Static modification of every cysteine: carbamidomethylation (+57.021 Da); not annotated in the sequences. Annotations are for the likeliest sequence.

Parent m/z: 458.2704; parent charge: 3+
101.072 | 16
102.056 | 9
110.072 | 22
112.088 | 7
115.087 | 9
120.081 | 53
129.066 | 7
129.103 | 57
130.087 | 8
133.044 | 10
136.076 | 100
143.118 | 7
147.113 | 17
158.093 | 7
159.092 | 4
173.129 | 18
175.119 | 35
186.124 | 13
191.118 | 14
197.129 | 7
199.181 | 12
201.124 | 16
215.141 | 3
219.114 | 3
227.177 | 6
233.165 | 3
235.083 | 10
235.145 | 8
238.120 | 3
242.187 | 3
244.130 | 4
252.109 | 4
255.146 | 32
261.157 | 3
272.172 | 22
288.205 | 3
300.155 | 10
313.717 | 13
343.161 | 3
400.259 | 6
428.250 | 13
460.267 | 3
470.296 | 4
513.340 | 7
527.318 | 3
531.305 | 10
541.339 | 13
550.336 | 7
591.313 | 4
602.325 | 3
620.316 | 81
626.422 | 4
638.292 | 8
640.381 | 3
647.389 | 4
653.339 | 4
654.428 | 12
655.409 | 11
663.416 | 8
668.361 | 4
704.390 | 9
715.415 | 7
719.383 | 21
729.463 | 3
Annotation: 175.119 is y1 +R | 272.172 is y2 +P | 620.316 is y5 +YGQ | 719.383 is y6 +V | 227.177 is b2 +LL | 470.296 is b4 +KD | 541.339 is b5 +A | 654.428 is b6 +I | 158.093 is y1-NH3 | 255.146 is y2-NH3 | 199.181 is a2 | 513.340 is a5 | 626.422 is a6 | 242.187 is LK internal | 244.130 is KD internal | 300.155 is DAI internal | 428.250 is LKDA internal | 101.072 is imm. Q | 112.088 is imm. R-NH3 | 136.076 is imm. Y
Peptide call: LLKDAIVYGQPR
Reliability: 99%
Also possible: none in contention
Mods: none
Formula: C63H105N17O17
Calculated monoisotopic mass: 1371.7874 Da
Explained intensity: 49%
Backbone bonds with an ion: 7 of 11
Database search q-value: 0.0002
Measured neutral mass: 1371.789 Da
Residues the ladder does not order: K3-D4, Y8-Q10

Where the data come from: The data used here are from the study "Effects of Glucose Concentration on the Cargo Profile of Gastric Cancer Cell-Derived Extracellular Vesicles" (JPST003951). The sample derives from Mus musculus. The study asks how glucose availability shapes the cargo of extracellular vesicles released by gastric cancer cells. GAN-KP mouse gastric cancer cells were cultured in normal glucose, high glucose or long-term high glucose (a model of chronic diabetes), and EVs from the conditioned media were profiled by proteomics and transcriptomics. Experimental condition: strain: GAN-KP gastric cancer cells; material: extracellular vesicles from conditioned medium. Protein cleavage by trypsin. The instrument used was Q Exactive.